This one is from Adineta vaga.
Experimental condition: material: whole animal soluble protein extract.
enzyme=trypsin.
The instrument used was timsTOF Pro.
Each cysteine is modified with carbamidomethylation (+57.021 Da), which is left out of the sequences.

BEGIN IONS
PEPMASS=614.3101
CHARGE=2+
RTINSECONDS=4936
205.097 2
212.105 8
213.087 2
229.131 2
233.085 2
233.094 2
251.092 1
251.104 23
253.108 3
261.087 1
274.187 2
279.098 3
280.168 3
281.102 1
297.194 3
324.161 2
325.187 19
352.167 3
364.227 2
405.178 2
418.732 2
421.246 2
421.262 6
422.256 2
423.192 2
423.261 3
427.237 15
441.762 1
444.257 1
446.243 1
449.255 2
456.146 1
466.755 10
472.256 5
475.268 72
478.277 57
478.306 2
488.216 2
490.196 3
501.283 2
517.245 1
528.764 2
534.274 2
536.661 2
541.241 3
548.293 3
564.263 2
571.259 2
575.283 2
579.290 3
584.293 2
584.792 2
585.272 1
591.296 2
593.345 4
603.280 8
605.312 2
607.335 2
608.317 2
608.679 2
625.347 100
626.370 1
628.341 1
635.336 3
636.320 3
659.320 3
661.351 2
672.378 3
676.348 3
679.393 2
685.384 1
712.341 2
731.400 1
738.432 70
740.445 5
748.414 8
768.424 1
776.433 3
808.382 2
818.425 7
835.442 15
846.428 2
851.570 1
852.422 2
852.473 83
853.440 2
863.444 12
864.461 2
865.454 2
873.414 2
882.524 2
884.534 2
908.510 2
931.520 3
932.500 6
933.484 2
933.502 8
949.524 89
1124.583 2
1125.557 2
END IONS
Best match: DYPNLFGFVR
ID confidence: 99%
Alternatives: nothing close
PTMs: none | Calculated monoisotopic mass: 1226.6084 Da | Matched intensity: 76% | Bond coverage: 7 of 9
Fragment assignments: [(205.10, "int. FG"), (212.11, "int. PN"), (251.10, "a2"), (261.09, "b2-H2O"), (274.19, "y2"), (279.10, "b2"), (325.19, "int. PNL"), (352.17, "int. FGF"), (421.26, "y3"), (466.76, "y8-NH3++"), (472.26, "int. PNLF"), (475.27, "y8++"), (478.28, "y4"), (490.20, "b4"), (548.29, "y9-NH3++"), (575.28, "a5"), (585.27, "b5-H2O"), (603.28, "b5"), (605.31, "precursor-H2O++"), (608.32, "y5-NH3"), (625.35, "y5"), (676.35, "int. PNLFGF"), (738.43, "y6"), (835.44, "y7-NH3"), (852.47, "y7"), (932.50, "y8-NH3"), (949.52, "y8")]